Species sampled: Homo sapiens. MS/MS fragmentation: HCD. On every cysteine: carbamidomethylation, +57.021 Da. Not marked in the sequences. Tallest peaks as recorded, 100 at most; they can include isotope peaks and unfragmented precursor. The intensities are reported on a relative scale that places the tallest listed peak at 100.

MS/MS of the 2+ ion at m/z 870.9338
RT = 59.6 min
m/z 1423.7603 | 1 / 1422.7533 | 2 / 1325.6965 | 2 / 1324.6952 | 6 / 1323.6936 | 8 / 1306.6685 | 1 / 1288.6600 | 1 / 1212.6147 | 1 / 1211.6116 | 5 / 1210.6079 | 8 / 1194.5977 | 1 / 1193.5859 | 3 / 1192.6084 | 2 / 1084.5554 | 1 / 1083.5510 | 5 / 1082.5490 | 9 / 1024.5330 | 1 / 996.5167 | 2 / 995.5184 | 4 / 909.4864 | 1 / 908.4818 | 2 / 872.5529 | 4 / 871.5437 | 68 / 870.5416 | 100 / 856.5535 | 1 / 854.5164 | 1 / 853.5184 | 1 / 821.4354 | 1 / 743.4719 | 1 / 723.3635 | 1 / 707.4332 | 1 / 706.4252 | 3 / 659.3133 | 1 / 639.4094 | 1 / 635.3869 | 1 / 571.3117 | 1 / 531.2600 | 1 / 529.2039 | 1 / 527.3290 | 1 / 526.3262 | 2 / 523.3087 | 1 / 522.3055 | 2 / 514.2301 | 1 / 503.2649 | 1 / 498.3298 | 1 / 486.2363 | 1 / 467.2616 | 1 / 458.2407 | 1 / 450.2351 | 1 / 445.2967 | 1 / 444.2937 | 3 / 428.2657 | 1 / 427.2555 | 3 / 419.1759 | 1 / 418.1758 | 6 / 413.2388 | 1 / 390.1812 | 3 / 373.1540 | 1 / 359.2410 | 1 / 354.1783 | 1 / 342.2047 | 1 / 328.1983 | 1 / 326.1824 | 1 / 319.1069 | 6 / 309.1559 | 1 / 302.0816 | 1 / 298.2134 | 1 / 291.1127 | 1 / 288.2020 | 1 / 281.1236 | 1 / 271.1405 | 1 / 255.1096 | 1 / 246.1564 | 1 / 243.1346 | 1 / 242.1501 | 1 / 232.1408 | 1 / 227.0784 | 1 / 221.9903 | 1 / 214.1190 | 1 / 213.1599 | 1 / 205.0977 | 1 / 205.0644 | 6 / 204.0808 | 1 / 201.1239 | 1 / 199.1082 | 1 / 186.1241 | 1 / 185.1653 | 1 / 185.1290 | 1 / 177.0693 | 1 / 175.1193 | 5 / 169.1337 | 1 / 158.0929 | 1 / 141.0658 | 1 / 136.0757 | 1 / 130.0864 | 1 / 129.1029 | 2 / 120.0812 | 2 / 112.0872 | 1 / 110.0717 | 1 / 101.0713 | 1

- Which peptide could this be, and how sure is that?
  M(ox)GNVLQSSSDAIYLAR
Reliability: confident, 99%

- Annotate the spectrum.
  101.0713 immonium Q
112.0872 immonium R-17
136.0757 immonium Y
141.0658 b2-64
158.0929 y1-17
175.1193 y1
177.0693 a2
185.1290 int(AI)
185.1653 int(VL-28)
186.1241 int(NV-28)
205.0644 b2
213.1599 int(VL)
214.1190 int(NV)
242.1501 int(LQ)
246.1564 y2
255.1096 b3-64
271.1405 int(GNV)
291.1127 a3
302.0816 b3-17
319.1069 b3
354.1783 b4-64
359.2410 y3
390.1812 a4
418.1758 b4
419.1759 b4 M+1
467.2616 b5-64
503.2649 a5
514.2301 b5-17
522.3055 y4
523.3087 y4 M+1
531.2600 b5
635.3869 y5
659.3133 b6
706.4252 y6
707.4332 y6 M+1
908.4818 y8
909.4864 y8 M+1
995.5184 y9
996.5167 y9 M+1
1082.5490 y10
1083.5510 y10 M+1
1084.5554 y10 M+2
1192.6084 y11-18
1193.5859 y11-17
1194.5977 y11-17 M+1
1210.6079 y11
1211.6116 y11 M+1
1212.6147 y11 M+2
1306.6685 y12-17
1323.6936 y12
1324.6952 y12 M+1
1325.6965 y12 M+2
1422.7533 y13
1423.7603 y13 M+1

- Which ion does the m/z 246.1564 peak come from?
  It is y2 at m/z 246.1564: the last 2 residues (AR), charge 1+.

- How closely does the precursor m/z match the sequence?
  Error in ppm: +1.0 (calculated m/z 870.9329).

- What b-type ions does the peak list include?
  b2, b3, b4, b5 and b6.

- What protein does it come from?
  3-ketoacyl-CoA thiolase, mitochondrial (ACAA2, P42765), residues 56 to 71.